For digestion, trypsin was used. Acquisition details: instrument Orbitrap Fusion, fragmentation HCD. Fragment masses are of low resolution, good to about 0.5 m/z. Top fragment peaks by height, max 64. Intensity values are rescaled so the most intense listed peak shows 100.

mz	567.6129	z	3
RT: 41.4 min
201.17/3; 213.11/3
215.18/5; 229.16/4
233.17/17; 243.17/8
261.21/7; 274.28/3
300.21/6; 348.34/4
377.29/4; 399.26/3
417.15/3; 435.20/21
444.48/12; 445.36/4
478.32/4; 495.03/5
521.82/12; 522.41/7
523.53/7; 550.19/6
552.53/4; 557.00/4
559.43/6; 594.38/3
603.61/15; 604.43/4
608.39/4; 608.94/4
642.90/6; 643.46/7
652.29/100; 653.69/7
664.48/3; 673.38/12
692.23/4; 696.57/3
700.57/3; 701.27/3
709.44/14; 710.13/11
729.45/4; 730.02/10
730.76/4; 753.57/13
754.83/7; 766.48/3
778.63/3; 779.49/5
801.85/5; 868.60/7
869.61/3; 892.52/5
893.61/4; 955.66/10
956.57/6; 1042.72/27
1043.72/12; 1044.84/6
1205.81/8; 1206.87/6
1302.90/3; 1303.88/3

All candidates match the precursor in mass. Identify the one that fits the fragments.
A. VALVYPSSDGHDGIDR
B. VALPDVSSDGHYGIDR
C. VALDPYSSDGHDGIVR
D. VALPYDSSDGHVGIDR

Candidate C: VALDPYSSDGHDGIVR.

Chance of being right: 0.99
Annotated peaks: y12++ 652.29 | y10 1042.72 | y8++ or y12+++ 435.20 | y11++ 603.61 | y13++ 709.44 | y7 753.57 | y4 444.48 | y10 iso1 1043.72 | y10++ 521.82 | y9 955.66 | y11 1205.81 | y8 868.60 | y5 559.43 | y9 iso1 956.57 | y11 iso1 1206.87 | y4 iso1 445.36 | y12 1302.90 | y6 696.57 | y8 iso1 869.61 | y2 274.28 | y12 iso1 1303.88